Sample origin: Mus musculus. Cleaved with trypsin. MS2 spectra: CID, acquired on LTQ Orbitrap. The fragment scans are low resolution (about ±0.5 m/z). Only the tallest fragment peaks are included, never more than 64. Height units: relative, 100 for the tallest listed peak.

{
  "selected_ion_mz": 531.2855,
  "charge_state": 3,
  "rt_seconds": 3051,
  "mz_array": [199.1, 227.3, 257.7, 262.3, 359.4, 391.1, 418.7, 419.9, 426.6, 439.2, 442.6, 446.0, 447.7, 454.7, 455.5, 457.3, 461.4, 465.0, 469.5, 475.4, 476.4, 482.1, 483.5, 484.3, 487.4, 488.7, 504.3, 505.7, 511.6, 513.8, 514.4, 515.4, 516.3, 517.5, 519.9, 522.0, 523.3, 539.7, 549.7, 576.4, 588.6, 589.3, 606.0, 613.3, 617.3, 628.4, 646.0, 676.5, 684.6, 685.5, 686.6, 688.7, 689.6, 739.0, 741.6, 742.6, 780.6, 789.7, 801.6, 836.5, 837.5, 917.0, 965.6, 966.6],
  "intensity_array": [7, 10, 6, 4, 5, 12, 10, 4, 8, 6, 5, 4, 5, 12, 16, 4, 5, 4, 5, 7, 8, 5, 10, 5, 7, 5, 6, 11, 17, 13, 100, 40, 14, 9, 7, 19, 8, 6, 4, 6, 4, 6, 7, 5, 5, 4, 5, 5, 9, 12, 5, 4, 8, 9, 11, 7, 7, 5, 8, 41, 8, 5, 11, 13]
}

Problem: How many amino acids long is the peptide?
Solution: It has 15 residues.

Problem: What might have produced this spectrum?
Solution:
- SHLEELAAGGIPIER [confident, 99%]

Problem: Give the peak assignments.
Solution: b7^2+ (391.1), b9^2+ (454.7), b10^2+ (483.5), y4 (514.4), y4 iso1 (515.4), b12^2+ (588.6), y6 or y13^2+ (684.6), y7 (741.6), y7 iso1 (742.6), b7 (780.6), b10 (965.6)

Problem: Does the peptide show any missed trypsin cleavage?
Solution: It has none.

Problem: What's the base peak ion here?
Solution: The peak at m/z 514.4 is the ion y4, which here means the last 4 residues (PIER), charge 1+.